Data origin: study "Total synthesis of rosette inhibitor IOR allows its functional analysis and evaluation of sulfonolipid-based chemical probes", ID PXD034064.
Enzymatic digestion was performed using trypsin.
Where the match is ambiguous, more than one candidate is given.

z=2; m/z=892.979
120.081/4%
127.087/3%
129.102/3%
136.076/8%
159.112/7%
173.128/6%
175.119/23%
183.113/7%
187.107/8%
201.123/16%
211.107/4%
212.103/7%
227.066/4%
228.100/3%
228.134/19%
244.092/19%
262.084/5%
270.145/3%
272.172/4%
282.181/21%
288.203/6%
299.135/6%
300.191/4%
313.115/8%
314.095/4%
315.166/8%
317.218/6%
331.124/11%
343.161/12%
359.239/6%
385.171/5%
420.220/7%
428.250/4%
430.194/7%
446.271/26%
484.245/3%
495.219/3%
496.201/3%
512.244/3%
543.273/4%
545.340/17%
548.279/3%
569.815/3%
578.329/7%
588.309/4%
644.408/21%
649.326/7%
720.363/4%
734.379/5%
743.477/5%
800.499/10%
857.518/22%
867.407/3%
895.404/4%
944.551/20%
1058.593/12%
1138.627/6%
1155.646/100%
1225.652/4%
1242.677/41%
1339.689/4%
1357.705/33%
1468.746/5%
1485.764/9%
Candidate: LSVQDSPNSGGVVVSAIR
How sure: 0.99
Alternative assignments: none found
Monoisotopic mass: 1783.9428 Da
Matched intensity: 85%
Backbone bonds with an ion: 16 of 17
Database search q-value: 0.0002
Species: Salpingoeca rosetta
Order taken from the database: L1-S2
Fragment ions: 1155.646 y(12) | 1242.677 y(13) | 1357.705 y(14) | 446.271 y(4) | 175.119 y(1) | 857.518 y(9) | 282.181 b(3)-H2O | 644.408 y(6) | 944.551 y(10) | 228.134 int(VQ) | 244.092 int(QD) | 545.340 y(5) | 201.123 b(2) | 1058.593 y(11) | 343.161 int(VQD) | 331.124 int(QDS) | 800.499 y(8) | 1485.764 y(15) | 187.107 int(SV) | 313.115 int(QDS-H2O) | 315.166 int(SVQ) | 430.194 int(SVQD) | 183.113 b(2)-H2O | 212.103 int(PN) | 578.329 y(12)^2 | 159.112 int(SV-CO) | 359.239 y(3) | 1138.627 y(12)-NH3 | 173.128 a(2) | 288.203 y(2) | 299.135 int(SPN) | 1468.746 y(15)-NH3 | 743.477 y(7) | 734.379 y(15)-H2O^2 | 1339.689 b(14) | 428.250 b(4) | 1225.652 y(13)-NH3 | 543.273 b(5) | 300.191 b(3) | 512.244 int(PNSGGV) | 569.815 y(12)-NH3^2